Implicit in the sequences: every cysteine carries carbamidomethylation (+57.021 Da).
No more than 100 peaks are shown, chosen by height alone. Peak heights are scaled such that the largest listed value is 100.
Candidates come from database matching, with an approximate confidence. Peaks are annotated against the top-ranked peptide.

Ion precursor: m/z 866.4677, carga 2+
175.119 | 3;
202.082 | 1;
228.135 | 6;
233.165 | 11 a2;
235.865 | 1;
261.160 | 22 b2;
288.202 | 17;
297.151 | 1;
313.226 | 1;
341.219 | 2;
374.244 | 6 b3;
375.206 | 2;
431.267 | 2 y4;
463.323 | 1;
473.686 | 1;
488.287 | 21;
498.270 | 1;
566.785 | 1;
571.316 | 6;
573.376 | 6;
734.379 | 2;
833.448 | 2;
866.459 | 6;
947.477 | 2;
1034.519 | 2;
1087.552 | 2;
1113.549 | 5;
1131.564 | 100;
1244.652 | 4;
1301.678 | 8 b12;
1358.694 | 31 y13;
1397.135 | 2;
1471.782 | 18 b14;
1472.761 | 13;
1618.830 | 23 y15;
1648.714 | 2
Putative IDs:
#1 LFIMDARPTANAVANK, probability 0.85
Mods: none; Calculated monoisotopic mass: 1730.9138 Da; Precursor mass error: +4.1 ppm; Intensity explained: 36%; Backbone bonds with an ion: 5 of 15; Precursor neutral mass: 1730.921 Da; Order not shown by the fragments: M4-A12, V13-A14, N15-K16

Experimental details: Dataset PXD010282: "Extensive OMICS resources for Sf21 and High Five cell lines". Organisms in this study: Spodoptera frugiperda and Trichoplusia ni. Experimental condition: strain: High Five; material: cells; extract: tryptic peptides, high pH reversed-phase prefractionated; method: MaxQuant Andromeda peak list, HCD FTMS. Digested with trypsin. Where isotope peaks gave a fragment's charge, it was converted to its singly charged m/z.